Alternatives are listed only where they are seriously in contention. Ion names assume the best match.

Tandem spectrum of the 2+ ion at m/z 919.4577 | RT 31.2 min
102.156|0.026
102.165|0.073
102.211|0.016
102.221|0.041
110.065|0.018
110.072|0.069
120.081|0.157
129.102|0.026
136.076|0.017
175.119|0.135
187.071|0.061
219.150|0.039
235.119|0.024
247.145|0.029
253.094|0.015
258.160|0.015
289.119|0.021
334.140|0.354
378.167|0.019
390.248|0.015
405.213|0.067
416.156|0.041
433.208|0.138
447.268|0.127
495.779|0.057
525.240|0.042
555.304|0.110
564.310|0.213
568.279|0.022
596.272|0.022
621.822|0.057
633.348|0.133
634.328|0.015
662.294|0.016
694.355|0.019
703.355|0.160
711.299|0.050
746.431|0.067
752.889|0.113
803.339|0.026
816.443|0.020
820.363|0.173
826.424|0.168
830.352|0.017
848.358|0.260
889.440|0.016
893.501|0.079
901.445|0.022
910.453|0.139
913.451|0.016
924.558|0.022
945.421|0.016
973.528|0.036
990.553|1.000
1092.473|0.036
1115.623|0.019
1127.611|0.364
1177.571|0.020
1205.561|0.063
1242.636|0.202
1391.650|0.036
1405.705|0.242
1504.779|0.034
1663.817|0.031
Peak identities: y1 = 175.12, y3 = 390.25, y4 = 447.27, y5 = 633.35, y6 = 746.43, y7 = 893.50, y8 = 990.55, y8++ = 495.78, y9 = 1127.61, y9++ = 564.31, y10 = 1242.64, y10++ = 621.82, y11 = 1405.71, y11++ = 703.36, y12 = 1504.78, y12++ = 752.89, y13++ = 826.42, b2 = 187.07, b3 = 334.14, b4 = 433.21, b5 = 596.27, b6 = 711.30, b7 = 848.36, b9 = 1092.47, b10 = 1205.56, b11 = 1391.65, y8-NH3 = 973.53, y9-H2O++ = 555.30, y11-H2O++ = 694.36, b7-H2O = 830.35, a4 = 405.21, a5 = 568.28, a7 = 820.36, a10 = 1177.57, prec-H2O++ = 910.45, FV-CO internal = 219.15, HP internal = 235.12, FV internal = 247.15, DH internal = 253.09, VYD internal = 378.17, YDH internal = 416.16, immonium H = 110.07, immonium F = 120.08, immonium Y = 136.08
Interpretation: GEFVYDHPFLWGSKR
Probability correct: 99%
Other candidates: none in contention
Modifications: none | Formula: C88H120N22O22 | Monoisotopic mass: 1836.8948 Da | Cleavages seen: 12 of 14 | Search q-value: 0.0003 | Organism: Cellulophaga lytica | Neutral mass: 1836.901 Da | Specificity: one end was not made by the enzyme | Residues the ladder does not order: G1-E2, S13-K14

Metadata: Species listed for the study: Cellulophaga lytica and Pseudosulfitobacter pseudonitzschiae. Protease: trypsin. Recorded with HCD fragmentation (instrument: Orbitrap Exploris 480).